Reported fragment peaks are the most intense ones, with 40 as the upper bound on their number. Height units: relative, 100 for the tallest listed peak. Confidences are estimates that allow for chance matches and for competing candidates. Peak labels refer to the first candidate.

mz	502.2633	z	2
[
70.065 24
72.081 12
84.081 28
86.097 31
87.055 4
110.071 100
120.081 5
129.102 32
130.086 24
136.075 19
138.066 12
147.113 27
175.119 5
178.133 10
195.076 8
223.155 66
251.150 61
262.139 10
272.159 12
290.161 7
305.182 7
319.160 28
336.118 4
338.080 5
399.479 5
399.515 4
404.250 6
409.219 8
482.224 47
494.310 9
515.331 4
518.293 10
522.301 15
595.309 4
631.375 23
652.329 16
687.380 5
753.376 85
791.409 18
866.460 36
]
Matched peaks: 147.113: y1 +K, 262.139: y2 +D, 319.160: y3 +G, 482.224: y4 +Y, 595.309: y5 +I, 652.329: y6 +G, 753.376: y7 +T, 866.460: y8 +L, 251.150: b2 +HL, 409.219: b4 +TG, 522.301: b5 +I, 129.102: y1-18, 130.086: y1-17, 223.155: a2, 494.310: a5, 272.159: int LTG, 336.118: int YGD, 84.081: Imm-K-17, 86.097: Imm-L/I, 110.071: Imm-H, 136.075: Imm-Y
Assignment: HLTGIYGDK [near certain, 99%]
Modified residues: none
Formula: C45H70N12O14
Calculated monoisotopic mass: 1002.5134 Da
Mass error: -1.4 ppm
Explained intensity: 79%
Bond coverage: 8 of 8
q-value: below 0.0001

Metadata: Organism: Schistosoma mansoni. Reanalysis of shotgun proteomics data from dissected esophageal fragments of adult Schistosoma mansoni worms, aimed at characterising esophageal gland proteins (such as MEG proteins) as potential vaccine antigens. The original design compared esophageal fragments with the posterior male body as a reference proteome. The sample: material: esophageal fragment of adult worm; time: adult, 45 days after mouse infection. Enzyme used for proteolysis: trypsin. Source instrument: Q Exactive HF.